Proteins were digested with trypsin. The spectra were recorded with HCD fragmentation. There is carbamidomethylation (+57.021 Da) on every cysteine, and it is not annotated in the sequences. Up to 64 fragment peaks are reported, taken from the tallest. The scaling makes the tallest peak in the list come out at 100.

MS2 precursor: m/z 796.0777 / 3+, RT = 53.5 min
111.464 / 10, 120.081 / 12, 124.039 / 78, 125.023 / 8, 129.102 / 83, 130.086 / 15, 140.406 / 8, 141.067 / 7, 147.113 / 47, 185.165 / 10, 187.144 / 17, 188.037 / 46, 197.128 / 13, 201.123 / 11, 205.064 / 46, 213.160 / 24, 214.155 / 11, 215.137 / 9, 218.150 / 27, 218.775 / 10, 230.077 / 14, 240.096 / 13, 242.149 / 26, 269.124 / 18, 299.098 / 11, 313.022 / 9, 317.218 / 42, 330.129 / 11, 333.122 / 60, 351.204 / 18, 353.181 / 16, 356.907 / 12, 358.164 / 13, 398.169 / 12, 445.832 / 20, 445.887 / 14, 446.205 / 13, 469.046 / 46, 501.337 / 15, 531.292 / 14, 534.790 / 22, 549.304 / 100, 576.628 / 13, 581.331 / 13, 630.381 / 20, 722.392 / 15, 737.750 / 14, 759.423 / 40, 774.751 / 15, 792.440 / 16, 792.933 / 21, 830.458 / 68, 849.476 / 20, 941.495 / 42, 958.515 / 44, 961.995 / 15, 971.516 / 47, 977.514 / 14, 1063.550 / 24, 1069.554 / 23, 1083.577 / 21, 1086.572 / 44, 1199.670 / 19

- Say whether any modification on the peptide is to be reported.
  Yes. On the peptide: oxidation on M2.

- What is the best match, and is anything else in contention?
  GM[+15.9949]QLEDLKQQLQQAEEALVAK
Conf.: 99%

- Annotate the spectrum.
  {"y1-H2O": 129.102, "y1-NH3": 130.086, "b2-CH4SO": 141.067, "y1": 147.113, "LV-CO internal": 185.165, "y2-NH3": 201.123, "b2": 205.064, "LV internal": 213.160, "QL-CO internal": 214.155, "y2": 218.150, "QL internal": 242.149, "b3-CH4SO": 269.124, "y3": 317.218, "AEE internal": 330.129, "b3": 333.122, "b4": 446.205, "y5": 501.337, "y10-H2O++": 534.790, "y6": 630.381, "y7": 759.423, "p-CH4SO+++": 774.751, "y14++": 792.440, "y8": 830.458, "y9-NH3": 941.495, "y9": 958.515, "y10-NH3": 1069.554, "y10": 1086.572, "y11": 1199.670}

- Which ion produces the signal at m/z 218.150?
  The signal at m/z 218.150 is annotated y2: the last 2 residues (AK), charge 1+.

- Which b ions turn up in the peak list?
  b2, b3 and b4.